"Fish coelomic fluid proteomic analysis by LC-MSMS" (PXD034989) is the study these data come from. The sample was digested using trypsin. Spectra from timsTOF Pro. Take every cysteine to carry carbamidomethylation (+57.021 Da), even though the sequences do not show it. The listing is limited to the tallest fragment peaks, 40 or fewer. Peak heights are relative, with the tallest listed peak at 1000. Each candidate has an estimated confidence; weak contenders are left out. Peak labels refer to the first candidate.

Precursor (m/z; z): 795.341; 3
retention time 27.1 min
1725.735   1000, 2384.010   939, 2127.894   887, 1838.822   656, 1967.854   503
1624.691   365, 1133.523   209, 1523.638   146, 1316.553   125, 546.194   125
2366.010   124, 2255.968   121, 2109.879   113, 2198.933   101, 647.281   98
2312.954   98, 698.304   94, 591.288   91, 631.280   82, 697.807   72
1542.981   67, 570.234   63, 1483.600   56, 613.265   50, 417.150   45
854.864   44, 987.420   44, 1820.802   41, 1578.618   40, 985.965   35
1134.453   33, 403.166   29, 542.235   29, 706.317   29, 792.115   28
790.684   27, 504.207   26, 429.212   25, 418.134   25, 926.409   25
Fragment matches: 591.288 y6, 706.317 y7, 1133.523 y11, 647.281 y12^2, 697.807 y13^2, 1523.638 y14, 1624.691 y15, 1725.735 y16, 1838.822 y17, 1967.854 y18, 2127.894 y19, 2198.933 y20, 2255.968 y21, 2312.954 y22, 417.150 b5, 546.194 b6, 854.864 y16-NH3^2, 1820.802 y17-H2O, 2109.879 y19-H2O, 2384.010 p, 403.166 internal-CEI, 504.207 internal-CEIT, 698.304 y13^2 13C
Interpretation: AGGACEITTETCPSDKDACAAAK
Estimated probability: 0.99
Alternative assignments: none
Modifications: only the fixed ones
Chemical formula: C93H154N28O39S3
Calculated monoisotopic mass: 2383.0090 Da
Explained intensity: 87%
Bonds covered: 14 of 22
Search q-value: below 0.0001
Precursor neutral mass: 2383.001 Da
Order not shown by the fragments: P13-K16, A18-K23